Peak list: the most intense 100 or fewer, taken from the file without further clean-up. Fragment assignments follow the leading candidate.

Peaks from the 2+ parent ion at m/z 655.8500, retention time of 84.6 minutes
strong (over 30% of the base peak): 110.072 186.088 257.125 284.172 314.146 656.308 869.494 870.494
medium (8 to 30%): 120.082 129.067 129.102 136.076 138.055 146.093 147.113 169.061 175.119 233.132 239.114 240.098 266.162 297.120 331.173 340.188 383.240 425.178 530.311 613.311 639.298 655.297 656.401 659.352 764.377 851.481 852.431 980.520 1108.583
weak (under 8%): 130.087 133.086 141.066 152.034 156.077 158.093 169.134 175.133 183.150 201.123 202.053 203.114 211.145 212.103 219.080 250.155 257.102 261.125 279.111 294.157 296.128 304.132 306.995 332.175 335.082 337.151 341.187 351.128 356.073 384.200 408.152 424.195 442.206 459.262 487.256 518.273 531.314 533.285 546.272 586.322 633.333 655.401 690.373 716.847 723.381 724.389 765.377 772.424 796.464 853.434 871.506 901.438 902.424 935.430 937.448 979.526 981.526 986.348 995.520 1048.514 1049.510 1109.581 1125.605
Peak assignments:
869.494: y7+
186.088: b2+
870.494: y7+ isotope
257.125: int(QQ)
284.172: y2+
314.146: b3+
110.072: imm. H
129.102: y1-H2O+
169.061: b2-NH3+
147.113: y1+
266.162: y2-H2O+
297.120: b3-NH3+
530.311: y4+
980.520: y8-NH3+
120.082: imm. F
383.240: y3+
659.352: y5+
1108.583: y9-NH3+
425.178: b4-NH3+
340.188: int(PLE)
851.481: y7-H2O+
442.206: b4+
487.256: int(PLEF)
130.087: y1-NH3+
981.526: y8-NH3+ isotope
1109.581: y9-NH3+ isotope
723.381: int(PLEFVH)
1125.605: y9+
979.526: y8-H2O+
586.322: int(PLEFV)
211.145: int(PL)
158.093: a2+
531.314: y4+ isotope
183.150: int(PL-CO)
724.389: int(PLEFVH) isotope
384.200: int(FVH)
424.195: b4-H2O+
Sequences that fit: {"GQQQPLEFVHK": 0.99}
Molecular formula: C59H91N17O17; Calculated monoisotopic mass: 1309.6779 Da; Share of listed intensity explained: 56%; Source protein: DBF4-type zinc finger-containing protein 2 (ZDBF2, Q9HCK1)

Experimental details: Species of origin: Homo sapiens. The sample: strain: HEK293T; material: cells; method: Q Exactive, data-dependent MS/MS. The sample was digested using trypsin. Fragmentation was done with HCD.